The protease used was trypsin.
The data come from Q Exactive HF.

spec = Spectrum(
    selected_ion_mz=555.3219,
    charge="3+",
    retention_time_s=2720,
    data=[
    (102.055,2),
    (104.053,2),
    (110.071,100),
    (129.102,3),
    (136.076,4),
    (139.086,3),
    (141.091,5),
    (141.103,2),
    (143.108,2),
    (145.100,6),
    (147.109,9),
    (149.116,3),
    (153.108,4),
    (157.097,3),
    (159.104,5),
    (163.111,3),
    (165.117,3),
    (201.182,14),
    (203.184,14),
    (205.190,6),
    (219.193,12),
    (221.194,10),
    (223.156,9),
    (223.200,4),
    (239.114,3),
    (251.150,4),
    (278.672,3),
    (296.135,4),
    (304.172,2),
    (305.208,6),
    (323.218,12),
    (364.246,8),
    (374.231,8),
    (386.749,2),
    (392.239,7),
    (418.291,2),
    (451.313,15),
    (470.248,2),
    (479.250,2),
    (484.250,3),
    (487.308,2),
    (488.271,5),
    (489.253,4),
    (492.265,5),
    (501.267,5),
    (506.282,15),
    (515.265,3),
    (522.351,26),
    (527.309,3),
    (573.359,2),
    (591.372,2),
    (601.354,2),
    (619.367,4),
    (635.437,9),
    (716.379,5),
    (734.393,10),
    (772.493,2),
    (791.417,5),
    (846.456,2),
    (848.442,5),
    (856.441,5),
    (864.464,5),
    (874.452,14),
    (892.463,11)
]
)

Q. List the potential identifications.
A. [+304.2054]-SNIDGTHIAK[+304.2054] (99%)

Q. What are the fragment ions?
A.
- 110.071: Imm-H
- 223.156: HI-CO internal
- 239.114: TH internal
- 251.150: HI internal
- 296.135: GTH internal
- 305.208: whole tag
- 364.246: a1
- 386.749: y4(2+)
- 392.239: b1
- 451.313: y1
- 488.271: b2-H2O
- 489.253: b2-NH3
- 506.282: b2
- 515.265: b7(2+)
- 522.351: y2
- 591.372: a3
- 601.354: b3-H2O
- 619.367: b3
- 635.437: y3
- 716.379: b4-H2O
- 734.393: b4
- 772.493: y4
- 791.417: b5
- 864.464: a6
- 874.452: b6-H2O
- 892.463: b6